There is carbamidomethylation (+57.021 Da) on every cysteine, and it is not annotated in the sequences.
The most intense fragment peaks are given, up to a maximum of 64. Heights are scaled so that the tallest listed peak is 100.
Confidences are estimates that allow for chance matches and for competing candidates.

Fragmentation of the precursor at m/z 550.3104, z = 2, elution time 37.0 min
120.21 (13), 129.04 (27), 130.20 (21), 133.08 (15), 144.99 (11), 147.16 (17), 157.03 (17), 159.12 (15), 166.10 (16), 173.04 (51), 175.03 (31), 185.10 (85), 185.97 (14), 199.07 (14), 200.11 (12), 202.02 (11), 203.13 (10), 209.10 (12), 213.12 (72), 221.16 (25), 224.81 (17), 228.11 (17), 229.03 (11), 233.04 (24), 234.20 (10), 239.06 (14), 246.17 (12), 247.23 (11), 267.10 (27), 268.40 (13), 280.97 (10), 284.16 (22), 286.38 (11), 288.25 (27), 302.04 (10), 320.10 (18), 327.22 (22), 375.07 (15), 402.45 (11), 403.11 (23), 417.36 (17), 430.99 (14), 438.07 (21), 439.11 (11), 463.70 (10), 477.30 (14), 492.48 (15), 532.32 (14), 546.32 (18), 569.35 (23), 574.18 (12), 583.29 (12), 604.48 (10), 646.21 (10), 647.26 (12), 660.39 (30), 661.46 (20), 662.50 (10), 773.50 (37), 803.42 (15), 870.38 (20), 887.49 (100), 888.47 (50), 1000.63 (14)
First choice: VLNLNEELR, 0.99
Mods: none; Formula: C47H82N14O16; Share of listed intensity explained: 38%; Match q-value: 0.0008; Protein's organism: Sus scrofa; Neutral mass: 1098.606 Da; Stretches of unproven order: none
Fragment assignments: 175.03 (y1), 288.25 (y2), 417.36 (y3), 546.32 (y4), 660.39 (y5), 773.50 (y6), 887.49 (y7), 1000.63 (y8), 213.12 (b2), 327.22 (b3), 185.10 (a2), 888.47 (y7 M+1)

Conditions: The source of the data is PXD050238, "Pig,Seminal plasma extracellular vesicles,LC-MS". The biological material was derived from Sus scrofa domesticus. Sample details: strain: Yorkshire; material: seminal plasma extracellular vesicles; extract: ultracentrifugation-isolated vesicles, urea lysis, FASP trypsin digest. Enzyme: trypsin. Instrument = Orbitrap Fusion; fragmentation = HCD. Expect fragment mass errors of up to 0.5 m/z.